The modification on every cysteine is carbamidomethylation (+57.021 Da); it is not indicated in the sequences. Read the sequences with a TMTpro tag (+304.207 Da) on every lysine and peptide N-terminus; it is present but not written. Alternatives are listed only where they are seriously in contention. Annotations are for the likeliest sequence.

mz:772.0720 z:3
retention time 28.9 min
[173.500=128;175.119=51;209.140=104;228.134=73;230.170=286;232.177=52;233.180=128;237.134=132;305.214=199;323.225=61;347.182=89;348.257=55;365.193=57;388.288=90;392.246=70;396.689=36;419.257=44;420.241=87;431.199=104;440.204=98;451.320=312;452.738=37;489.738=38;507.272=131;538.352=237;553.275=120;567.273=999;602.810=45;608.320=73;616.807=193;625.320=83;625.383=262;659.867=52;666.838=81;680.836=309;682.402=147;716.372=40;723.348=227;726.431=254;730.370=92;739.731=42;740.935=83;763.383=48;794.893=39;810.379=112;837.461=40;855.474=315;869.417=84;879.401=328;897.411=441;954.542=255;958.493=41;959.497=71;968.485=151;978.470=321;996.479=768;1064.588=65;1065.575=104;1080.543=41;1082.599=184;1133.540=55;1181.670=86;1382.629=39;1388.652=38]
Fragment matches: 451.320 = y1 +K, 538.352 = y2 +S, 625.383 = y3 +S, 726.431 = y4 +T, 855.474 = y5 +E, 954.542 = y6 +V, 1082.599 = y7 +Q, 1181.670 = y8 +V, 659.867 = y9^2 +H, 392.246 = b1 +S, 507.272 = b2 +D, 608.320 = b3 +T, 723.348 = b4 +D, 810.379 = b5 +S, 897.411 = b6 +S, 996.479 = b7 +V, 1133.540 = b8 +H, 567.273 = b8^2, 616.807 = b9^2 +V, 680.836 = b10^2 +Q, 730.370 = b11^2 +V, 794.893 = b12^2 +E, 837.461 = y5-H2O, 1064.588 = y7-H2O, 1065.575 = y7-NH3, 879.401 = b6-H2O, 978.470 = b7-H2O, 869.417 = a6, 968.485 = a7, 209.140 = int VH-CO, 228.134 = int VQ, 237.134 = int VH, 365.193 = int HVQ, 305.214 = tag ion
Candidate peptides:
- SDTDSSVHVQVETSSK [confident]
Elemental formula: C84[13C]14H162N22[15N]4O37
Calculated monoisotopic mass: 2313.1945 Da
Precursor mass error: -0.2 ppm
Intensity explained: 76%
Cleavages seen: 15 of 15
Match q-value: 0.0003
Observed mass: 2313.194 Da
Order taken from the database: none

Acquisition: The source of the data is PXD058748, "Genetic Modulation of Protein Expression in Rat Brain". Organism(s): Rattus norvegicus. Experimental condition: material: whole brain. The proteins had been digested by trypsin. The measurements used Orbitrap Fusion as the mass spectrometer and HCD for fragmentation.